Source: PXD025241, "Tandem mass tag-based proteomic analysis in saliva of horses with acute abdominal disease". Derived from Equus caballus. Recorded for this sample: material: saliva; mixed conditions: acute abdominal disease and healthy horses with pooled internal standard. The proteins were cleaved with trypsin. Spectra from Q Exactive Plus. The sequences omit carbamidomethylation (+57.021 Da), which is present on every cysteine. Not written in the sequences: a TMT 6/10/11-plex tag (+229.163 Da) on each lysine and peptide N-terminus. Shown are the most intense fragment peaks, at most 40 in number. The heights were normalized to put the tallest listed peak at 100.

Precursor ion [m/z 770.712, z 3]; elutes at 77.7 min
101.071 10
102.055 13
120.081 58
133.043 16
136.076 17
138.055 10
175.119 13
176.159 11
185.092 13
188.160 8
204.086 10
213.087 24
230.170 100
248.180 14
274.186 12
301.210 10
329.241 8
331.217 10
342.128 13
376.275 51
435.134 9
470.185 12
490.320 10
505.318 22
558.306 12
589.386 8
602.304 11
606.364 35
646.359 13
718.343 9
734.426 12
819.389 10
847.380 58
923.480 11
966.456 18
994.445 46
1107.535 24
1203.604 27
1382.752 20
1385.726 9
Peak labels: Imm-Q at 101.07, Imm-E at 102.06, Imm-F at 120.08, Imm-C(cam) at 133.04, internal PD-CO at 185.09, internal PD at 213.09, cleaved tag at 230.17, b1 at 301.21, internal PDE at 342.13, y1 at 376.28, internal PDEQ at 470.19, y2 at 505.32, b3 at 558.31, y8++ at 602.30, y3 at 606.36, b4 at 718.34, y4 at 734.43, a5 at 819.39, b5 at 847.38, a6 at 966.46, b6 at 994.45, b7 at 1107.54, y8 at 1203.60
Best candidate: AQECEFIPDEQQTEK 90%
PTMs: only the fixed ones | Calculated monoisotopic mass: 2309.1251 Da | Explained intensity: 76% | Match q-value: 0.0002 | Precursor neutral mass: 2309.114 Da | Peptide ends: one end was not made by the enzyme | Stretches of unproven order: Q2-E3, P8-Q11